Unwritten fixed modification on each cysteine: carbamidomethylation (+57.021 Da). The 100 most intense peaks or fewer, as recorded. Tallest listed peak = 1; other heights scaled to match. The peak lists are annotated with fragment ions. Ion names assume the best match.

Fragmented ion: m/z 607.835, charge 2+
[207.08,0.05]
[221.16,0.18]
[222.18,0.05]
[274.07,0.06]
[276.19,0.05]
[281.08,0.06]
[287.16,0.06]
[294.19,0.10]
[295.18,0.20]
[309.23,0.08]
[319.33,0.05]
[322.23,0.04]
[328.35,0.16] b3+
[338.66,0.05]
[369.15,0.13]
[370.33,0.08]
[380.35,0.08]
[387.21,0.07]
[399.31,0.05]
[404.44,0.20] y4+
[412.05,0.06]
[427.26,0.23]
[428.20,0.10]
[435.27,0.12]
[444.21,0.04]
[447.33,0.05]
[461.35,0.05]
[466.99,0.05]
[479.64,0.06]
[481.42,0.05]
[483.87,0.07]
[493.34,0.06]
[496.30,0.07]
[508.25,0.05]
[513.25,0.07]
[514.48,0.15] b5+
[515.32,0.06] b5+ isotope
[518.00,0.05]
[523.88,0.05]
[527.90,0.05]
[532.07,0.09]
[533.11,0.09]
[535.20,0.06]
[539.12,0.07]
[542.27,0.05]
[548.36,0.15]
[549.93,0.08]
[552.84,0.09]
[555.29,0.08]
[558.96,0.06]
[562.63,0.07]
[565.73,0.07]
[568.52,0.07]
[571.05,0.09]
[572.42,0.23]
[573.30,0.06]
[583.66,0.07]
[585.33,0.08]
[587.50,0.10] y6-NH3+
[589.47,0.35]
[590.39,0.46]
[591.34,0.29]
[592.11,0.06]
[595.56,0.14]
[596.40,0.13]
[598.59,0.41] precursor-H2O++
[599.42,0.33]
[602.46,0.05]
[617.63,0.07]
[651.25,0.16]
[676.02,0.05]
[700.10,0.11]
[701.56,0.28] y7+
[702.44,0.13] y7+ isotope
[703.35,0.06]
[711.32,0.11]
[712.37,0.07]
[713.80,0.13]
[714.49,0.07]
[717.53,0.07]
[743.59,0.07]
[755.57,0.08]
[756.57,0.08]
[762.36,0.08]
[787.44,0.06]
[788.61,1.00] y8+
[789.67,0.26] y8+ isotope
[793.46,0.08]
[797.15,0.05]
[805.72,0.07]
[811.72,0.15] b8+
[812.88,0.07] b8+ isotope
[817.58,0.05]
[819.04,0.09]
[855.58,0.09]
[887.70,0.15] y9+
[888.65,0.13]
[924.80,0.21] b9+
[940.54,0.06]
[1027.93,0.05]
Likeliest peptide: DVIVSPSILSAN
Probability correct: 40%
Other candidates: none in contention

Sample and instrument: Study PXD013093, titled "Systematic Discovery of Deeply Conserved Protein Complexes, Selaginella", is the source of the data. The sample analysed here came from Selaginella moellendorffii. Sample details: run type: fraction series; material: green tissue; extract: native protein extract, size exclusion chromatography; fraction: SEC fraction 33. The proteins were cleaved with trypsin. Acquisition was done on Orbitrap Fusion Lumos. Fragment tolerance: 0.5 m/z.